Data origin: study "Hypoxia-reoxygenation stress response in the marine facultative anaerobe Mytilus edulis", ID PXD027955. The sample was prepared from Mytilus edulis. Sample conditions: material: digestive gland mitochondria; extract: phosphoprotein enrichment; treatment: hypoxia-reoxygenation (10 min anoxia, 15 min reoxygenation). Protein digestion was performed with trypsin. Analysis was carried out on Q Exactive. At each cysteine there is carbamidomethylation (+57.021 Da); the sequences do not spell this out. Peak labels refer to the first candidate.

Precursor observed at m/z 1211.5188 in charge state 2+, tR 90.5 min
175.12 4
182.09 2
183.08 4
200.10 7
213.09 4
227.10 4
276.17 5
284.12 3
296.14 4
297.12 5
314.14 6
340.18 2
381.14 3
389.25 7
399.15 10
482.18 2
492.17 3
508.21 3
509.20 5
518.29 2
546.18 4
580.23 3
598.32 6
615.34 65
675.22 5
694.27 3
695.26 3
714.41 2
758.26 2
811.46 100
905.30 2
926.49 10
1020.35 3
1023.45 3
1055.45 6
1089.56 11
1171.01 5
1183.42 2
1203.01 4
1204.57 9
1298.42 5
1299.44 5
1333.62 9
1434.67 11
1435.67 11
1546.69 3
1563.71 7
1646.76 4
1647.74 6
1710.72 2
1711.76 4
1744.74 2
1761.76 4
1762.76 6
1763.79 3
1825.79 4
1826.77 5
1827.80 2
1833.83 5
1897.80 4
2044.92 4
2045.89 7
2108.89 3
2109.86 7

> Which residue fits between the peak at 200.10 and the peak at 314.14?
Delta = 114.04; match: asparagine (N) (residue mass 114.04).

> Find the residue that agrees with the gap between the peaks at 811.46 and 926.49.
The gap is 115.03, which matches aspartate (D), residue mass 115.03.

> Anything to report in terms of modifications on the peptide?
Yes, oxidation on M8.

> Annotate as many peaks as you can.
175.12 -> y1, 182.09 -> b2-H2O, 183.08 -> b2-NH3, 200.10 -> b2, 213.09 -> internal-PD, 227.10 -> internal-PE, 276.17 -> y2, 284.12 -> internal-PDA, 296.14 -> b3-H2O, 297.12 -> b3-NH3, 314.14 -> b3, 340.18 -> internal-PEI, 389.25 -> y3, 399.15 -> internal-PDAD, 508.21 -> b5-H2O, 509.20 -> b5-NH3, 518.29 -> y4, 546.18 -> internal-PDADM[+15.9949], 580.23 -> b6-NH3, 598.32 -> y5-NH3, 615.34 -> y5, 675.22 -> internal-PDADM[+15.9949]E, 694.27 -> b7-H2O, 695.26 -> b7-NH3, 714.41 -> y6, 811.46 -> y7, 926.49 -> y8, 1089.56 -> y9, 1203.01 -> precursor-NH3++, 1204.57 -> y10, 1333.62 -> y11, 1434.67 -> y12, 1435.67 -> y12 iso1, 1546.69 -> y13-NH3, 1563.71 -> y13, 1646.76 -> y14-CH4SO, 2108.89 -> y18

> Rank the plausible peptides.
1. QANPDADM[+15.9949]ETEDYDPVPEITR (almost certain)

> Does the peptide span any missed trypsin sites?
No missed sites.

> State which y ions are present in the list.
y1, y2, y3, y4, y5, y6, y7, y8, y9, y10, y11, y12, y13 and y18.

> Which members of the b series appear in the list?
b2 and b3.